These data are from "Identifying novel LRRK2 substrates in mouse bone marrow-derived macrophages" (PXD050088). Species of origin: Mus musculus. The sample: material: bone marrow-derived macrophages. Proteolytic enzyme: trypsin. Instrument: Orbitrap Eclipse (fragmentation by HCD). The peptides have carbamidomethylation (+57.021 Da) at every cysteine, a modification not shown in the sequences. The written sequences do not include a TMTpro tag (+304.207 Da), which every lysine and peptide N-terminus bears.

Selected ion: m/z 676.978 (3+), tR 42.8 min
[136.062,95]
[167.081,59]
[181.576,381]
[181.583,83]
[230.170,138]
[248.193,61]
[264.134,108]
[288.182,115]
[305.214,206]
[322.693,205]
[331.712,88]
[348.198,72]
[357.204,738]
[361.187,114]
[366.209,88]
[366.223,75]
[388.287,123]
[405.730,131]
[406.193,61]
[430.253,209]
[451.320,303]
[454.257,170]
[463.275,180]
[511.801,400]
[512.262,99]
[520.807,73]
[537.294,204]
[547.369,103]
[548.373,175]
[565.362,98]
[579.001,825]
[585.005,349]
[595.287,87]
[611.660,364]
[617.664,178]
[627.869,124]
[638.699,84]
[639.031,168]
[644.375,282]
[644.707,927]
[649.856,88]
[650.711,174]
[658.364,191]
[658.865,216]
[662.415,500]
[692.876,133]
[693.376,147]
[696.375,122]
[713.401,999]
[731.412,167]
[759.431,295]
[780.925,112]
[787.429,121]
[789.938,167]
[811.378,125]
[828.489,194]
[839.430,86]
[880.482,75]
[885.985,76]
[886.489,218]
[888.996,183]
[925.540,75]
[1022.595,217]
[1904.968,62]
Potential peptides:
1. RNS(ph)S(ph)PPPS(ph)PNK 0.98
Modifications: phosphorylation on S3, phosphorylation on S4 and phosphorylation on S8
Calculated mass: 2027.9129 Da
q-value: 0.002
Protein: Plasma membrane calcium-transporting ATPase 1 (Atp2b1, G5E829)
Protein positions: 1175-1185
Order not shown by the fragments: R1-N2, S3-P5, P6-S8
Peak assignments: y3 = 662.415; y7-H3PO4^2 = 511.801; y1 = 451.320; b3-H3PO4 = 644.375; y7-H3PO4 = 1022.595; cleaved tag = 305.214; b3-H3PO4^2 = 322.693; y5-H3PO4 = 828.489; y6-H3PO4^2 = 463.275; b4-H3PO4 = 811.378; b2^2 = 288.182; a2 = 547.369; y6^2 = 512.262; y2 = 565.362; y3^2 = 331.712; y4-H3PO4^2 = 366.223; y6-H3PO4 = 925.540; b4-H3PO4^2 = 406.193